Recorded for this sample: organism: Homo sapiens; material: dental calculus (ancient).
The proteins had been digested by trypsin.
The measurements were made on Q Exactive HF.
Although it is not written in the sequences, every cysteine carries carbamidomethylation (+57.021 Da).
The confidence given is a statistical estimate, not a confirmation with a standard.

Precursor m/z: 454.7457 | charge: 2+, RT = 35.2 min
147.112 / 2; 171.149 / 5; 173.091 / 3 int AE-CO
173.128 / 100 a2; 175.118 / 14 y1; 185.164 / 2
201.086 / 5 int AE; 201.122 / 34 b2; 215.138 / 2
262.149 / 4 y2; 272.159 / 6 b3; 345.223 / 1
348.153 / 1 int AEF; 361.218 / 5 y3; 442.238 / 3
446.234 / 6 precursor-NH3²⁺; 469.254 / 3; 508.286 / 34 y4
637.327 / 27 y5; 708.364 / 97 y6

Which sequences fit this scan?
SLAEFVSR
Conf.: 0.99

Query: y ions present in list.
y1, y2, y3, y4, y5 and y6.

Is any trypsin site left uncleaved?
The peptide contains none.

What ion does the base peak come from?
Ion a2 is the peak at m/z 173.128: the first 2 residues (SL), charge 1+, minus CO.

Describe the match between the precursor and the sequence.
The theoretical m/z is 454.7454, which gives an error of +0.6 ppm.